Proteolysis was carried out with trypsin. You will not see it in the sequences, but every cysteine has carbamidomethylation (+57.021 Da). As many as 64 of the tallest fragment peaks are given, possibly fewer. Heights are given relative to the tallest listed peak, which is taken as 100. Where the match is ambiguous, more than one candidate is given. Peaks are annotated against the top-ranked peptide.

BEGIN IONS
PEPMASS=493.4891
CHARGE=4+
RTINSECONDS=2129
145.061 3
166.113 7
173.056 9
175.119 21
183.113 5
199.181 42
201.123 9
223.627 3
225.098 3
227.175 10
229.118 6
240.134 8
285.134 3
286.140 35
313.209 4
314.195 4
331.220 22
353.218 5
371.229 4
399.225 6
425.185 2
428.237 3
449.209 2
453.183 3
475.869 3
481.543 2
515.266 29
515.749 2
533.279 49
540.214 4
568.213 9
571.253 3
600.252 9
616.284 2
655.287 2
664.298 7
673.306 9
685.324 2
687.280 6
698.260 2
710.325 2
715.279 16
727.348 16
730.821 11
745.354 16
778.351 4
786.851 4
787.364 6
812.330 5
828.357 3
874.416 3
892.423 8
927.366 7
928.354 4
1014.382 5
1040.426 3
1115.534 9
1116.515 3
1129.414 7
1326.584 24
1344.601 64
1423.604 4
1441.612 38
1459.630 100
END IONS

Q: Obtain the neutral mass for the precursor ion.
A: Taking the proton mass 1.00728 off the m/z and then multiplying by 4 gives 1969.927 Da.

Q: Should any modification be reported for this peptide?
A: Yes, list deamidation on N16.

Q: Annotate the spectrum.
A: 175.119: y1 +R; 331.220: y2 +R; 166.113: y2++; 223.627: y3++ +N(+0.98); 533.279: y4 +S; 745.354: y6 +PD; 892.423: y7 +F; 1116.515: y9 +SH; 1344.601: y12 +GGN; 1459.630: y13 +D; 173.056: b2 +GD; 286.140: b3 +I; 399.225: b4 +I; 313.209: y2-H2O; 314.195: y2-NH3; 428.237: y3-H2O; 515.266: y4-H2O; 727.348: y6-H2O; 874.416: y7-H2O; 1326.584: y12-H2O; 664.298: y12-NH3++; 1441.612: y13-H2O; 778.351: y14-NH3++; 145.061: a2; 371.229: a4; 199.181: internal-II-CO; 201.123: internal-DI-CO; 225.098: internal-SH; 227.175: internal-II; 229.118: internal-DI; 285.134: internal-HF

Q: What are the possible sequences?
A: GDIIIDGGNSHFPDSN(+0.98)RR
ID confidence: very strong
Lower-ranked matches: none

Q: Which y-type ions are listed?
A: y1, y2, y3, y4, y6, y7, y9, y12 and y13.